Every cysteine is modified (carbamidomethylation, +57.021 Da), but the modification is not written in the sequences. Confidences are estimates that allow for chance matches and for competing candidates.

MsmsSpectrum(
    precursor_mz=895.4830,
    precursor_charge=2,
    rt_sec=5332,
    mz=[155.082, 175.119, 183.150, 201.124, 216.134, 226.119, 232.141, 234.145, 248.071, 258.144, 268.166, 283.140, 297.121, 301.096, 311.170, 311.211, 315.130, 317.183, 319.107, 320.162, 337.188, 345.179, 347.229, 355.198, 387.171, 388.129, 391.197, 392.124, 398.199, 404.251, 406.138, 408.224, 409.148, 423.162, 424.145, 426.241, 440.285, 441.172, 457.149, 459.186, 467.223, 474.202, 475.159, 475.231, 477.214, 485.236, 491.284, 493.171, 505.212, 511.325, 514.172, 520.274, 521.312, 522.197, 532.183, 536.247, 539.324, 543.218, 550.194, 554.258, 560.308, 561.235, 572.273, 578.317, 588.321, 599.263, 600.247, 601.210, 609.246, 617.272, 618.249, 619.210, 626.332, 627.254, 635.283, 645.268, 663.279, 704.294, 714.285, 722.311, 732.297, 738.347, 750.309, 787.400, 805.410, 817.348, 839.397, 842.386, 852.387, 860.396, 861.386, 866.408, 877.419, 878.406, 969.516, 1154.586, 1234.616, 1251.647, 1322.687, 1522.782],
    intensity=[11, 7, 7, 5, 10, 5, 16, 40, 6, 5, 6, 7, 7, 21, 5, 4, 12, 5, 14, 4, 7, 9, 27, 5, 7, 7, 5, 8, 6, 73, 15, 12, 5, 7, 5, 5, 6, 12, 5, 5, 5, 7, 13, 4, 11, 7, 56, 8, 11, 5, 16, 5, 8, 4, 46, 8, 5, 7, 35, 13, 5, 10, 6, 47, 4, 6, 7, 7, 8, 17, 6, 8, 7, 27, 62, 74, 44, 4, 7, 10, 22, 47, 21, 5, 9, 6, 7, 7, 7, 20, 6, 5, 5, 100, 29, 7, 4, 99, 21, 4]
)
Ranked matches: {"GPLSLAPGQPANVLGADGR": "confident"}
Mods: none
Molecular formula: C77H128N24O25
Calculated mass: 1788.9482 Da
Intensity explained: 16%
Bonds covered: 10 of 18
Neutral mass: 1788.951 Da
Order not shown by the fragments: G1-P2, G8-Q9, P10-L14, G15-D17
Peak annotations: 1251.647 [y13], 969.516 [y10], 1322.687 [y14], 232.141 [y2], 155.082 [b2], 521.312 [b6-H2O], 337.188 [b4-H2O], 175.119 [y1], 626.332 [y13 2+], 1154.586 [y12], 268.166 [b3], 355.198 [b4], 539.324 [b6], 511.325 [a6], 1234.616 [y13-NH3], 1522.782 [y16], 475.231 [y5]

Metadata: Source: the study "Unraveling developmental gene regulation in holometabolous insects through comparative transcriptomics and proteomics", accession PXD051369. Biological source: Bombyx mori. Sample conditions: material: whole animal; time: pupa, day 3 post-pupation; stage: pupa. Protease for the digest: trypsin. Instrument used: Orbitrap Exploris 480. Fragmentation used: HCD.